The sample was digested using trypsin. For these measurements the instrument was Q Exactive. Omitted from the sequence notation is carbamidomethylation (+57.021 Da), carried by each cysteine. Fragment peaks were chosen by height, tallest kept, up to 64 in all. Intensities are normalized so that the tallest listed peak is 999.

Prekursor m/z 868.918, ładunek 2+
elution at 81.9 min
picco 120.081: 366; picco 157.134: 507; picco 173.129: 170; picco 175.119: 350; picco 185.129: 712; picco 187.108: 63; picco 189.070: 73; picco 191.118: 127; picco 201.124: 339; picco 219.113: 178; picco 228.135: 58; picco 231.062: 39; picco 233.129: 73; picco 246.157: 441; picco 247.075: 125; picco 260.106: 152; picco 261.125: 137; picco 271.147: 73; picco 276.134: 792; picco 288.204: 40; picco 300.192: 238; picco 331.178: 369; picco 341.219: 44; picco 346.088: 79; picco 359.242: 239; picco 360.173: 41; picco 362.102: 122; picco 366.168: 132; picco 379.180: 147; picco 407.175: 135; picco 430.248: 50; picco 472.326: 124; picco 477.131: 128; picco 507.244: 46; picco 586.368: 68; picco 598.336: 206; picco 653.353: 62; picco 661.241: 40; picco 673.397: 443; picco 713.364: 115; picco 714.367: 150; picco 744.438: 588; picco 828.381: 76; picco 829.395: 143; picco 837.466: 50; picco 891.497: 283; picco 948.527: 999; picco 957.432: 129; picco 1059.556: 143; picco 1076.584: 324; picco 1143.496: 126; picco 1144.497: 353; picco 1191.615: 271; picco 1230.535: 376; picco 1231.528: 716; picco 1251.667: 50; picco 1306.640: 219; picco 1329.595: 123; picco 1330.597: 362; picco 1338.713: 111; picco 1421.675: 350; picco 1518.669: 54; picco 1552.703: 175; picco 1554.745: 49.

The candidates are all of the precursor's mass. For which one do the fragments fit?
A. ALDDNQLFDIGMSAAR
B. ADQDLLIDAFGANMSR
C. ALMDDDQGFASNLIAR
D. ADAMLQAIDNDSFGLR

Best fit: C

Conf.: very strong
Peaks accounted for: y(9) 948.527, int(GFA) 276.134, b(2) 185.129, y(7) 744.438, a(2) 157.134, y(6) 673.397, y(2) 246.157, imm(F) 120.081, y(1) 175.119, y(13) 1421.675, y(10) 1076.584, y(8) 891.497, y(11) 1191.615, y(3) 359.242, y(12) 1306.640, int(FA) 219.113, y(14) 1552.703, y(10)-NH3 1059.556, int(MDDD) 477.131, int(FA-CO) 191.118, int(MD) 247.075, y(4) 472.326, int(MDD) 362.102, int(DDD) 346.088, y(5) 586.368, int(NL) 228.135, int(NLI) 341.219, int(DD) 231.062